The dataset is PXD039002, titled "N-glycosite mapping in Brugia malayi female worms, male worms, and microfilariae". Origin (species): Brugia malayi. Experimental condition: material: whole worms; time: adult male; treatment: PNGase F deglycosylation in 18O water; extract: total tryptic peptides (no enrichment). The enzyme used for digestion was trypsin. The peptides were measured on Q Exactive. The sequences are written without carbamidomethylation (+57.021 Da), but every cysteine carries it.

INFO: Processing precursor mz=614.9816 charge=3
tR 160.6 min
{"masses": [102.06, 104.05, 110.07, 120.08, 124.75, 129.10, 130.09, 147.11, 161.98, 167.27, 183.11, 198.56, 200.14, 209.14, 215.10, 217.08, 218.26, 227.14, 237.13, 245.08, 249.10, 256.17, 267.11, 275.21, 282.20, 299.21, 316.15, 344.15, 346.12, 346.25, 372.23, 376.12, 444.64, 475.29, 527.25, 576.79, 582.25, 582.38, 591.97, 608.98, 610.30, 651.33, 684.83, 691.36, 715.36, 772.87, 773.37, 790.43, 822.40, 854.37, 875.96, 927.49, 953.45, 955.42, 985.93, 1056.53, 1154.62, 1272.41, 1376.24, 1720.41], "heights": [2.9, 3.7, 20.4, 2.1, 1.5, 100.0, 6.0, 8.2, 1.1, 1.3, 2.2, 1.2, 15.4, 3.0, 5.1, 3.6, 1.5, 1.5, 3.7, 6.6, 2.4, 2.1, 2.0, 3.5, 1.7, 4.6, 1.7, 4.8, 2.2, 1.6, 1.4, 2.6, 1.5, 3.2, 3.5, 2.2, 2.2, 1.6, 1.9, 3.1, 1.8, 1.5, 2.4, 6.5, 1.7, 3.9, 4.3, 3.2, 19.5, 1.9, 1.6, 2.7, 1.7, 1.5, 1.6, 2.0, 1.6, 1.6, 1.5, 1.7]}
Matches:
  AKVDEMLEHVTDEAKK [0.99]
Modified residues: none
Backbone bonds with an ion: 11 of 15
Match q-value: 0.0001
Measured neutral mass: 1841.923 Da
Matched peaks:
- 102.06: imm E
- 104.05: imm M
- 110.07: imm H
- 129.10: y1-18
- 130.09: y1-17
- 147.11: y1
- 183.11: b2-17
- 200.14: b2
- 275.21: y2
- 299.21: b3
- 316.15: int(VTD)
- 344.15: int(VDE)
- 346.12: int(TDE)
- 346.25: y3
- 376.12: int(DEM)
- 475.29: y4
- 527.25: b9^2
- 576.79: b10^2
- 608.98: prec-18^3
- 684.83: b12^2
- 691.36: y6
- 715.36: y12^2
- 772.87: y13^2
- 773.37: y13^2 13C
- 790.43: y7
- 822.40: y14^2
- 927.49: y8
- 1056.53: y9